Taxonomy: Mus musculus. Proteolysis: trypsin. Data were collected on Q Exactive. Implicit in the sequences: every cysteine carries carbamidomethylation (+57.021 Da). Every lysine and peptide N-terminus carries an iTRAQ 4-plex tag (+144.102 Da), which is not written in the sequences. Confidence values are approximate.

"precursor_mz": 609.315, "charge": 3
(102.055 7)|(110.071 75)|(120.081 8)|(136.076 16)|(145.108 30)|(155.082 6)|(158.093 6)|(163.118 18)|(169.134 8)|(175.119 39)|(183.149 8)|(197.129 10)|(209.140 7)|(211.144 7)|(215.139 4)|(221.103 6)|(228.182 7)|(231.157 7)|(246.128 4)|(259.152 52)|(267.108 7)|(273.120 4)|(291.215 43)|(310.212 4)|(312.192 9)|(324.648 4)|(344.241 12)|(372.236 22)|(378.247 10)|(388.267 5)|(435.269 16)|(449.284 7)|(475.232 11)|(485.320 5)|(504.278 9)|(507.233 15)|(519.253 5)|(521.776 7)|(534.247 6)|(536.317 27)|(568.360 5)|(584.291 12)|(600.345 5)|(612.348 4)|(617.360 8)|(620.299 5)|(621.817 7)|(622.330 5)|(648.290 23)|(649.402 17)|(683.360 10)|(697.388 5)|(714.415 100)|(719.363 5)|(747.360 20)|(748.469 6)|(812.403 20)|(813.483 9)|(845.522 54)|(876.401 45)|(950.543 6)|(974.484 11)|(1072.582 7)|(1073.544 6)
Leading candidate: NM(+15.99)QNVEHVPLTLDR
Probability: 99%
Mods: oxidation on M2
Calculated mass: 1824.9274 Da
Cleavages seen: 10 of 13
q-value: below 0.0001
Protein's organism: Mus musculus
Observed mass: 1824.923 Da
Order not fixed by the main ion series: M2-Q3, T11-D13
Peaks accounted for:
y(6)+ 714.42
imm. H 110.07
b(1)+ 259.15
b(6)+ 876.40
y(1)+ 175.12
cleaved tag 145.11
b(4)+ 648.29
b(5)+ 747.36
b(6)-CH4SO+ 812.40
b(7)++ 507.23
b(4)-CH4SO+ 584.29
b(5)-CH4SO+ 683.36
internal VP 197.13
y(7)+ 813.48
y(4)+ 504.28
internal PLT 312.19
internal PL-CO 183.15
internal VP-CO 169.13
y(5)+ 617.36
internal PL 211.14
a(1)+ 231.16
imm. E 102.06
internal EH 267.11
b(3)+ 534.25
y(1)-NH3+ 158.09
y(8)+ 950.54
a(4)+ 620.30
a(5)+ 719.36
y(6)-NH3+ 697.39
internal LT 215.14
y(2)-NH3+ 273.12
internal VPL 310.21